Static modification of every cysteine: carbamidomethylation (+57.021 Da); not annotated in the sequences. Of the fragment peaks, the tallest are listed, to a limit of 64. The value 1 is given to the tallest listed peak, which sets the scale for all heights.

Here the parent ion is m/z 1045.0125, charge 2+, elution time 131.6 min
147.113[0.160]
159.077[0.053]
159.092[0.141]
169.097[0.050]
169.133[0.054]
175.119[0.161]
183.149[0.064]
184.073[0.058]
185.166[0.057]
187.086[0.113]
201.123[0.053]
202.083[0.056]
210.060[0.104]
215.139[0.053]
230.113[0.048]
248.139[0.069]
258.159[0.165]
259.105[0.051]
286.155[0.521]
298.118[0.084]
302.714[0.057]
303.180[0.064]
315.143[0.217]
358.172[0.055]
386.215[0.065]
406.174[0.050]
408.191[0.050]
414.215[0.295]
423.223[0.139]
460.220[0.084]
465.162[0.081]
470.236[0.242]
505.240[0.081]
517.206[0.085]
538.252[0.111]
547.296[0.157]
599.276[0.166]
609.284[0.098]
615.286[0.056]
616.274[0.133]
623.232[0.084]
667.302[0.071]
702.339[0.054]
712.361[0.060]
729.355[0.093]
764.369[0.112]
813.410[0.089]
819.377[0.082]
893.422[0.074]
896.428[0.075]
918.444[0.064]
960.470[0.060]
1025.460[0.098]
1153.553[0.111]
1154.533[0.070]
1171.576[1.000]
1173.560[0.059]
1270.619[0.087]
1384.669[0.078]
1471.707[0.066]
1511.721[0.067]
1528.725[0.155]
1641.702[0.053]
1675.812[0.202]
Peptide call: VWQFGSNVPNFTLEGHEK
Reliability: very strong, 99%
Also possible: none
Mods: none; Monoisotopic mass: 2088.0065 Da; Mass error: +1.9 ppm; Bonds covered: 13 of 17; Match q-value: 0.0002; Protein match: Probable coatomer subunit beta' (copb-2, Q20168); Protein's organism: Caenorhabditis elegans; Observed mass: 2088.010 Da
Matched peaks:
  147.113 y1
  159.092 imm. W
  184.073 internal SN-H2O
  202.083 internal SN
  215.139 internal TL
  258.159 a2
  259.105 internal GSN
  286.155 b2
  315.143 internal WQ
  358.172 internal GSNV
  386.215 a3
  406.174 internal FGSN
  414.215 b3
  460.220 internal PNFT
  470.236 y4
  599.276 y5
  712.361 y6
  813.410 y7
  819.377 b7
  893.422 y16-H2O++
  918.444 b8
  960.470 y8
  1153.553 y10-H2O
  1154.533 y10-NH3
  1171.576 y10
  1384.669 y12
  1471.707 y13
  1511.721 y14-NH3
  1528.725 y14
  1675.812 y15

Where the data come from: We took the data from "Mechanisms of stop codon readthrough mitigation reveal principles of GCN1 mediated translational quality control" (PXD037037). The study's record names Caenorhabditis elegans and Homo sapiens. Protease for the digest: trypsin. Run on Q Exactive HF, fragmented with HCD.